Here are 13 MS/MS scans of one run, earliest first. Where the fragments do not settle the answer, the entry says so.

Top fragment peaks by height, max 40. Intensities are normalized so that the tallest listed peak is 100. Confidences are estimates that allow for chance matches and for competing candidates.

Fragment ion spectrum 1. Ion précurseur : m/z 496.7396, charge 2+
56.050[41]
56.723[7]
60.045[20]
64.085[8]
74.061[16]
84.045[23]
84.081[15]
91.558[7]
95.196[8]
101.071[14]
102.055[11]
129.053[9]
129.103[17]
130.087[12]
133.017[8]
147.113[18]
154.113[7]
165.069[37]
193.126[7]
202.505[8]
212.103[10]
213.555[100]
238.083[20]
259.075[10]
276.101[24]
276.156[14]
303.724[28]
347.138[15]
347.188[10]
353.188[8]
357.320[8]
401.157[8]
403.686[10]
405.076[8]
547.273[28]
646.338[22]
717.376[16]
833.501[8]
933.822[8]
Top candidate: M[Oxidation]QAVAEAEK, 0.99
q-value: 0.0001 | Taxon: Fructobacillus tropaeoli | Measured neutral mass: 991.465 Da | Residues whose order the peaks leave open: M1-Q2, A5-E6
Annotation: 547.273 y(5)+, 276.101 b(2)+, 84.045 immonium E-H2O, 646.338 y(6)+, 147.113 y(1)+, 129.103 y(1)-H2O+, 717.376 y(7)+, 84.081 immonium K-NH3, 347.138 b(3)+, 276.156 y(2)+, 101.071 immonium Q, 130.087 y(1)-NH3+, 102.055 immonium E, 347.188 y(3)+, 212.103 b(2)-CH4SO+, 259.075 b(2)-NH3+

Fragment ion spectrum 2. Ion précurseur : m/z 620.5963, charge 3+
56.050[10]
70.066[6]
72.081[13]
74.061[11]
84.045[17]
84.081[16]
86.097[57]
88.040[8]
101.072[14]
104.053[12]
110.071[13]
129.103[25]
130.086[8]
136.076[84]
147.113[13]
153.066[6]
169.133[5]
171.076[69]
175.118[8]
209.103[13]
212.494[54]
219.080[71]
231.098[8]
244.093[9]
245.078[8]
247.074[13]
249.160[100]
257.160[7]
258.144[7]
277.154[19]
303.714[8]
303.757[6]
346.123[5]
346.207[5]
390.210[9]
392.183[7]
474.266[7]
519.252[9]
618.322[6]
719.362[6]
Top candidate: DMTEDQVHDAEDQAQK, 0.90
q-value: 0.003 | Taxon: Fructobacillus tropaeoli | Measured neutral mass: 1858.767 Da | Residues whose order the peaks leave open: D1-M2, T3-D12, A14-Q15
Annotation: 219.080 a(2)+, 129.103 y(1)-H2O+, 84.045 immonium E-H2O, 84.081 immonium K-NH3, 101.072 immonium Q, 72.081 immonium V, 247.074 b(2)+, 147.113 y(1)+, 110.071 immonium H, 104.053 immonium M, 74.061 y(1)++, 88.040 a(1)+, 130.086 y(1)-NH3+, 257.160 y(2)-H2O+, 258.144 y(2)-NH3+, 474.266 y(4)+, 346.123 int TED, 346.207 y(3)+

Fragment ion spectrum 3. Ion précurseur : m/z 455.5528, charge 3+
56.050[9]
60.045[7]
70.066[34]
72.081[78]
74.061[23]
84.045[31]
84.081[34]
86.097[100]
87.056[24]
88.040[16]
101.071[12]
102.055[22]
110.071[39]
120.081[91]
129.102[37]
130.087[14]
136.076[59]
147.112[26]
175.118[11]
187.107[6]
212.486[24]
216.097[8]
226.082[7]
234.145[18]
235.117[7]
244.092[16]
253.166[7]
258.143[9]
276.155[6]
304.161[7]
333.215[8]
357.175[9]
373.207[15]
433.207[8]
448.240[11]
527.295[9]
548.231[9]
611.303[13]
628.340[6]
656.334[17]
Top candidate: NEIQNFNTQEK, 0.90
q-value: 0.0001 | Measured neutral mass: 1363.637 Da | Residues whose order the peaks leave open: N1-E2, Q4-Q9
Annotation: 86.097 immonium L/I, 120.081 immonium F, 129.102 y(1)-H2O+, 84.081 immonium K-NH3, 84.045 immonium E-H2O, 147.112 y(1)+, 87.056 a(1)+, 74.061 y(1)++, 102.055 immonium E, 244.092 b(2)+, 130.087 y(1)-NH3+, 101.071 immonium Q, 357.175 b(3)+, 258.143 y(2)-H2O+, 216.097 a(2)+, 226.082 b(2)-H2O+, 276.155 y(2)+
Probably co-isolated: LREQEVYDVSK (3+, m/z 455.91): 234.145 y(2)+, 333.215 y(3)+, 448.240 y(4)+, 527.295 b(4)+, 611.303 y(5)+, 656.334 b(5)+

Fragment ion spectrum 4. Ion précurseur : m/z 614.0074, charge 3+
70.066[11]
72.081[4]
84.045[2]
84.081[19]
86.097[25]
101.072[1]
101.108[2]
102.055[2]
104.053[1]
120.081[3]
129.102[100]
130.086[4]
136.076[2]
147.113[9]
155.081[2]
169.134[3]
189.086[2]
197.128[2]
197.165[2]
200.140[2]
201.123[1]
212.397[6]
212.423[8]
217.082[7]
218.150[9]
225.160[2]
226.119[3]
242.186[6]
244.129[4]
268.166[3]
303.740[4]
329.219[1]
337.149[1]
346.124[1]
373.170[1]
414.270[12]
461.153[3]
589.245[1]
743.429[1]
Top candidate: IKSEEDKPGLSLEPVAK, 0.90
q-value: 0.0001 | Taxon: Fructobacillus tropaeoli | Measured neutral mass: 1839.000 Da | Residues whose order the peaks leave open: I1-K2, E4-L10, S11-E13, P14-V15
Annotation: 129.102 y(1)-H2O+, 86.097 immonium L/I, 84.081 immonium K-NH3, 414.270 y(4)+, 70.066 immonium P, 218.150 y(2)+, 147.113 y(1)+, 242.186 b(2)+, 72.081 immonium V, 130.086 y(1)-NH3+, 268.166 int PGL, 461.153 int SEED, 102.055 immonium E, 101.108 immonium K, 84.045 immonium E-H2O, 225.160 b(2)-NH3+, 200.140 y(2)-H2O+, 201.123 y(2)-NH3+, 743.429 y(7)+, 329.219 b(3)+, 346.124 int SEE, 373.170 int EDK

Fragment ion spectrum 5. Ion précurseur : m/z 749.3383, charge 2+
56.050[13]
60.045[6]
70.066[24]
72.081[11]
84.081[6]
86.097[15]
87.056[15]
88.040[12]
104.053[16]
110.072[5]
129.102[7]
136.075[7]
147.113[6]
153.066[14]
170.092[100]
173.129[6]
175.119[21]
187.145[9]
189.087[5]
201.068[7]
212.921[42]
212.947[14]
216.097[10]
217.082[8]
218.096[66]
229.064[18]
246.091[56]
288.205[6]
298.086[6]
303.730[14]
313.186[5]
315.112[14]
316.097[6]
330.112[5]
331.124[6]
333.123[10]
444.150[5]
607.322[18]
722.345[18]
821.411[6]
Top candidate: NMSENTVDTSMLR, 0.99
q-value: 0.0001 | Taxon: Fructobacillus tropaeoli | Measured neutral mass: 1496.662 Da | Residues whose order the peaks leave open: N1-M2, E4-T6, T9-M11
Annotation: 218.096 a(2)+, 246.091 b(2)+, 175.119 y(1)+, 229.064 b(2)-NH3+, 722.345 y(6)+, 607.322 y(5)+, 104.053 immonium M, 87.056 a(1)+, 86.097 immonium L/I, 315.112 b(3)-H2O+, 88.040 immonium D, 72.081 immonium V, 333.123 b(3)+, 216.097 int NT, 217.082 int SE, 316.097 b(3)-NH3+, 60.045 immonium S, 331.124 int SEN, 288.205 y(2)+, 821.411 y(7)+, 189.087 int TS, 444.150 b(4)-H2O+

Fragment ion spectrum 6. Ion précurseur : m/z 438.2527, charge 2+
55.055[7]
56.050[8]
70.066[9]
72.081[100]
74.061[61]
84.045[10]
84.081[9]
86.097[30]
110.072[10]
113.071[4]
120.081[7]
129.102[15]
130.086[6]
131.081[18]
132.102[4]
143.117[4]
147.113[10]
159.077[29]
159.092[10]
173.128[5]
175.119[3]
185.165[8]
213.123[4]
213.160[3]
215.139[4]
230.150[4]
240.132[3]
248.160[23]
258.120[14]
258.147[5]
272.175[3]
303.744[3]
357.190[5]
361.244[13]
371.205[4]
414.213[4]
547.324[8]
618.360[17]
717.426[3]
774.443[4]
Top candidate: TGVAWITK, 0.99
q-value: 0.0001 | Taxon: Fructobacillus tropaeoli | Measured neutral mass: 874.491 Da | Residues whose order the peaks leave open: none
Annotation: 72.081 immonium V, 74.061 a(1)+, 86.097 immonium L/I, 159.077 b(2)+, 248.160 y(2)+, 131.081 a(2)+, 618.360 y(5)+, 129.102 y(1)-H2O+, 361.244 y(3)+, 147.113 y(1)+, 159.092 immonium W, 84.081 immonium K-NH3, 547.324 y(4)+, 130.086 y(1)-NH3+, 258.147 b(3)+, 357.190 int VAW, 230.150 a(3)+, 215.139 int IT, 414.213 int GVAW, 774.443 y(7)+, 371.205 int AWI, 717.426 y(6)+, 240.132 b(3)-H2O+

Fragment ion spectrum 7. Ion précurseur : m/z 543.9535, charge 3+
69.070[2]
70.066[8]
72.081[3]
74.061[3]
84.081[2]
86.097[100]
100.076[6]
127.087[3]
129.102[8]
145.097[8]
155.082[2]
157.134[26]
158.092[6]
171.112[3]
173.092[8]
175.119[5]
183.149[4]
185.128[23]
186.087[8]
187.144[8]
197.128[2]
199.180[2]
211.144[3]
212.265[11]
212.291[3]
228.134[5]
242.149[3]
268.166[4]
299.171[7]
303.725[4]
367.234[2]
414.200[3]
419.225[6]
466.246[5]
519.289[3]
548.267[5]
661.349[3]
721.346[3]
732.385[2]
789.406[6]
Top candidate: ATINALDPLSDKTDR, 0.90
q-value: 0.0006 | Taxon: Fructobacillus tropaeoli | Measured neutral mass: 1628.839 Da | Residues whose order the peaks leave open: A1-T2, I3-D7, P8-L9, S10-D11, K12-D14
Annotation: 86.097 immonium L/I, 186.087 int NA, 145.097 a(2)+, 173.092 b(2)+, 70.066 immonium P, 299.171 int INA, 158.092 y(1)-NH3+, 466.246 y(8)++, 228.134 int IN, 175.119 y(1)+, 183.149 int PL-CO, 268.166 b(3)-H2O+, 721.346 y(6)+, 74.061 immonium T, 211.144 int PL, 414.200 int NALD, 519.289 y(4)+, 155.082 b(2)-H2O+, 84.081 immonium K-NH3
Probably co-isolated: ALLGAIEGGGTK (2+, m/z 543.81): 185.128 b(2)+, 419.225 y(5)+, 548.267 y(6)+, 661.349 y(7)+, 732.385 y(8)+, 789.406 y(9)+

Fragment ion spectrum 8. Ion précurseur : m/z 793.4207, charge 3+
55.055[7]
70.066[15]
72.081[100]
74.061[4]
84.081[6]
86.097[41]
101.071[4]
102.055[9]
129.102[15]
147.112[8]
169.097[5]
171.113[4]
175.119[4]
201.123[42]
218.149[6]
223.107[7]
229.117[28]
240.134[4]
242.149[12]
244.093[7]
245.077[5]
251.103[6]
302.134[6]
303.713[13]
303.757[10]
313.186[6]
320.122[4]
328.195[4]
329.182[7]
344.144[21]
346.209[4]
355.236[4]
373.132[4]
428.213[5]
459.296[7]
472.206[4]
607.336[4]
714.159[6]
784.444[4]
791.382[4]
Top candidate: VEDAGIAIVDEKGEPAPEVLQAK, 0.90
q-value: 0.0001 | Taxon: Fructobacillus tropaeoli | Measured neutral mass: 2377.240 Da | Residues whose order the peaks leave open: V1-E2, A4-G5, I6-A16, P17-V19
Annotation: 72.081 immonium V, 201.123 a(2)+, 86.097 immonium L/I, 229.117 b(2)+, 344.144 b(3)+, 70.066 immonium P, 129.102 y(1)-H2O+, 242.149 int LQ, 102.055 immonium E, 147.112 y(1)+, 244.093 int DAG, 329.182 y(3)-NH3+, 459.296 y(4)+, 218.149 y(2)+, 84.081 immonium K-NH3, 313.186 int LQA, 245.077 int ED, 169.097 int PA, 74.061 y(1)++, 373.132 int EDAG, 346.209 y(3)+, 355.236 int GIAI, 784.444 y(7)+, 472.206 b(5)+, 171.113 int GI, 101.071 immonium Q, 328.195 y(3)-H2O+

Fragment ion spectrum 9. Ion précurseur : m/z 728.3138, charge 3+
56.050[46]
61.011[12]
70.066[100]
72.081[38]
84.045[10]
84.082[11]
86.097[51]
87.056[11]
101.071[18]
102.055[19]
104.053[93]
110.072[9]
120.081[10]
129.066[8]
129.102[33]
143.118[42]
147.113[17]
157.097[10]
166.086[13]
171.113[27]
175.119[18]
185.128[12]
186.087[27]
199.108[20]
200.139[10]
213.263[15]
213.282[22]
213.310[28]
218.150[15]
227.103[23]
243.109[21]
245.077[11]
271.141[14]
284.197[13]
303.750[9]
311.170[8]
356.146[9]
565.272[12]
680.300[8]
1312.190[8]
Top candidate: AVMTGAELDEMPEEDFQDR, 0.60; or anything else, 0.40
Measured neutral mass: 2181.920 Da
Annotation: 70.066 immonium P, 104.053 immonium M, 86.097 immonium L/I, 143.118 a(2)+, 72.081 immonium V, 171.113 b(2)+, 227.103 int PE, 199.108 int PE-CO, 102.055 immonium E, 101.071 immonium Q, 175.119 y(1)+, 565.272 y(4)+, 245.077 int DE, 84.045 immonium E-H2O, 120.081 immonium F, 356.146 int PEE, 680.300 y(5)+, 129.066 int GA

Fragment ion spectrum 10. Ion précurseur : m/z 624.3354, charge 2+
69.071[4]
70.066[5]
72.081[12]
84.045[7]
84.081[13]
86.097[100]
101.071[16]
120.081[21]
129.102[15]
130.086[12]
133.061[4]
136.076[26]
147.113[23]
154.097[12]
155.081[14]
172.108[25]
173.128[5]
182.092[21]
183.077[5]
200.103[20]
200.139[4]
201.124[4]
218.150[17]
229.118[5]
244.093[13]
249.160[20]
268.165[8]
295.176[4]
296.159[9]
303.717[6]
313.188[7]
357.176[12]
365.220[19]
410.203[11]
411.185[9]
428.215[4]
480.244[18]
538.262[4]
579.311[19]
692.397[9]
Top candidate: QAIDQIVDFAK, 0.99
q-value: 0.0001 | Taxon: Fructobacillus tropaeoli | Measured neutral mass: 1246.656 Da | Residues whose order the peaks leave open: Q1-A2
Annotation: 86.097 immonium L/I, 172.108 a(2)+, 147.113 y(1)+, 182.092 b(2)-H2O+, 120.081 immonium F, 200.103 b(2)+, 365.220 y(3)+, 579.311 y(5)+, 480.244 y(4)+, 218.150 y(2)+, 101.071 a(1)+, 129.102 y(1)-H2O+, 244.093 int DQ, 84.081 immonium K-NH3, 357.176 int IDQ, 72.081 immonium V, 130.086 y(1)-NH3+, 410.203 b(4)-H2O+, 411.185 b(4)-NH3+, 296.159 b(3)-NH3+, 692.397 y(6)+, 84.045 immonium Q-NH3, 313.188 b(3)+, 183.077 b(2)-NH3+, 229.118 int ID, 428.215 b(4)+, 538.262 b(5)-H2O+, 295.176 b(3)-H2O+, 200.139 y(2)-H2O+, 201.124 y(2)-NH3+

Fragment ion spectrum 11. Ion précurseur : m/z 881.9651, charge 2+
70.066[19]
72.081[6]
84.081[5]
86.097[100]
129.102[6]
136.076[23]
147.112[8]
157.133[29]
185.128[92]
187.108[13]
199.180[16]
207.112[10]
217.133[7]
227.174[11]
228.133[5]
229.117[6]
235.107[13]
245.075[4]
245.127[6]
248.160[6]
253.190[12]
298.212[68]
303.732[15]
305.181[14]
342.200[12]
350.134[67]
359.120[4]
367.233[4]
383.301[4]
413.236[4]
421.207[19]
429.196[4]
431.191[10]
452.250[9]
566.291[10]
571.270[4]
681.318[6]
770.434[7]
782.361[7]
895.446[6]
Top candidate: ALLLDENVLTDNFGTK, 0.99
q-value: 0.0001 | Measured neutral mass: 1761.916 Da | Residues whose order the peaks leave open: A1-L2, L4-V8
Annotation: 86.097 immonium L/I, 185.128 b(2)+, 298.212 b(3)+, 157.133 a(2)+, 199.180 int LL-CO, 305.181 y(3)+, 342.200 int LLD, 227.174 int LL, 566.291 y(5)+, 452.250 y(4)+, 147.112 y(1)+, 782.361 y(7)+, 895.446 y(8)+, 129.102 y(1)-H2O+, 72.081 immonium V, 681.318 y(6)+, 248.160 y(2)+, 229.117 int LD, 84.081 immonium K-NH3, 245.075 int DE, 359.120 int DEN

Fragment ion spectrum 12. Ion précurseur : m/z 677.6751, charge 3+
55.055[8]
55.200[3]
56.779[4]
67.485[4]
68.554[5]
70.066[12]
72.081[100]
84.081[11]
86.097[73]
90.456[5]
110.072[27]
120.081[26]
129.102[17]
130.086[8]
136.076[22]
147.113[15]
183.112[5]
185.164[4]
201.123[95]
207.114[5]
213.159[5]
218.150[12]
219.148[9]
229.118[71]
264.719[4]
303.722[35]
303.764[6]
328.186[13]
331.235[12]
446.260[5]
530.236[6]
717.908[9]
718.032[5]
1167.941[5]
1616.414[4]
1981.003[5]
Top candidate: DLVFGSEHPEVDFLDLAK, 0.90
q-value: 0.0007 | Taxon: Fructobacillus tropaeoli | Measured neutral mass: 2030.003 Da | Residues whose order the peaks leave open: D1-L2, F4-L14
Annotation: 72.081 immonium V, 201.123 a(2)+, 86.097 immonium L/I, 229.118 b(2)+, 110.072 immonium H, 120.081 immonium F, 129.102 y(1)-H2O+, 147.113 y(1)+, 328.186 b(3)+, 218.150 y(2)+, 70.066 immonium P, 331.235 y(3)+, 84.081 immonium K-NH3, 130.086 y(1)-NH3+, 446.260 y(4)+, 213.159 int LV, 185.164 int LV-CO

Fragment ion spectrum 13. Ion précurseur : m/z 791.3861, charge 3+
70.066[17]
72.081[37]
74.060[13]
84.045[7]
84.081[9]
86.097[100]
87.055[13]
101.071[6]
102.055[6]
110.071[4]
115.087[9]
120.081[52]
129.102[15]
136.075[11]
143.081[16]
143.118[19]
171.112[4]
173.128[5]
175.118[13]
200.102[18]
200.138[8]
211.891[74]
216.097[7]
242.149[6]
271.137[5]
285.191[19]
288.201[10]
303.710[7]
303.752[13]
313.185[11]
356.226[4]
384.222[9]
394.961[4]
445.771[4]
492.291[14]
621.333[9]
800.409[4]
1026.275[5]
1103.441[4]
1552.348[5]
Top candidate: AAGIAAFDTVFTNLDDEEGFIR, 0.90
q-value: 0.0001 | Taxon: Fructobacillus tropaeoli | Measured neutral mass: 2371.136 Da | Residues whose order the peaks leave open: A6-E17, G19-F20
Annotation: 86.097 immonium L/I, 120.081 immonium F, 72.081 immonium V, 143.118 int GI-CO, 285.191 a(4)+, 200.102 b(3)+, 143.081 b(2)+, 492.291 y(4)+, 175.118 y(1)+, 74.060 immonium T, 87.055 immonium N, 313.185 b(4)+, 288.201 y(2)+, 115.087 a(2)+, 384.222 b(5)+, 621.333 y(5)+, 84.045 immonium E-H2O, 216.097 int TN, 102.055 immonium E, 242.149 int AGI, 356.226 a(5)+, 171.112 int GI

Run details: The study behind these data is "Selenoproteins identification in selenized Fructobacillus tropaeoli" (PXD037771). Sample origin: Fructobacillus tropaeoli. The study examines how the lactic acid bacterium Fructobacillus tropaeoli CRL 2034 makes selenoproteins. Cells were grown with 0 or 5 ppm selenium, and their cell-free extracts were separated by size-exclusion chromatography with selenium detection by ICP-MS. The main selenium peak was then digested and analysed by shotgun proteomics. Conditions of this sample: strain: CRL 2034; material: cell-free extract; medium: MRSf; time: 24 h growth; extract: size-exclusion chromatography selenium peak fraction, trypsin digest. Protease: trypsin. Peptides were fragmented with HCD and the spectra were recorded on Q Exactive HF.